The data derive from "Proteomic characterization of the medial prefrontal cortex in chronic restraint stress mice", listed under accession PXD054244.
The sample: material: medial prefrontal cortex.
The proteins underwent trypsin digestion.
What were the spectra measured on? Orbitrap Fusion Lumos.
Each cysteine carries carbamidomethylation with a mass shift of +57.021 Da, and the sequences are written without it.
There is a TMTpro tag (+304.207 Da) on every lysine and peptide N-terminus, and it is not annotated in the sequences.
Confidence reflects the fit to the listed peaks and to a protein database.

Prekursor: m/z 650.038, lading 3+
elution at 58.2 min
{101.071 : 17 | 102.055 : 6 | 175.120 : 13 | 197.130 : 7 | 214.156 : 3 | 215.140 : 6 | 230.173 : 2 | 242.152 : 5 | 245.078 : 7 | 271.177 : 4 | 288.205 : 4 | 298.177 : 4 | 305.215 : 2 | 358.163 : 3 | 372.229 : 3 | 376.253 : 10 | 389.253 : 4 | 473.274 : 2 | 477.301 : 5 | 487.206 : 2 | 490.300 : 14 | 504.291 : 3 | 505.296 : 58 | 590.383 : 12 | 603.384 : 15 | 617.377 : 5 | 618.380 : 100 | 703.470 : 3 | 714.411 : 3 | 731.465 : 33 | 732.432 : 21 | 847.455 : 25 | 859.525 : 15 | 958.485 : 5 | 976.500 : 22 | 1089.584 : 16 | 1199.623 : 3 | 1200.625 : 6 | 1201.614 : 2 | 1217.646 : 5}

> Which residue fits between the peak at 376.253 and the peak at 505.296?
The two peaks differ by 129.043; this matches glutamate (E), residue mass 129.043.

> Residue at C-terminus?
Arginine (R)

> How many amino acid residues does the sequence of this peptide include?
A total of 14 residues.

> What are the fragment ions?
175.120 y(1), 288.205 y(2), 389.253 y(3), 490.300 y(4), 603.384 y(5), 732.432 y(6), 847.455 y(7), 976.500 y(8), 1089.584 y(9), 1217.646 y(10), 376.253 b(1), 505.296 b(2), 618.380 b(3), 731.465 b(4), 859.525 b(5), 271.177 y(2)-NH3, 372.229 y(3)-NH3, 473.274 y(4)-NH3, 714.411 y(6)-H2O, 958.485 y(8)-H2O, 1199.623 y(10)-H2O, 1200.625 y(10)-NH3, 477.301 a(2), 590.383 a(3), 703.470 a(4), 197.130 IT-H2O internal, 214.156 IQ-CO internal, 215.140 IT internal, 242.152 IQ internal, 245.078 ED internal, 358.163 LED internal, 487.206 LEDE internal, 101.071 immonium Q, 102.055 immonium E, 305.215 tag ion

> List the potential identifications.
  AELIQLEDEITTLR - high, 99%

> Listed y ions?
y1, y2, y3, y4, y5, y6, y7, y8, y9 and y10.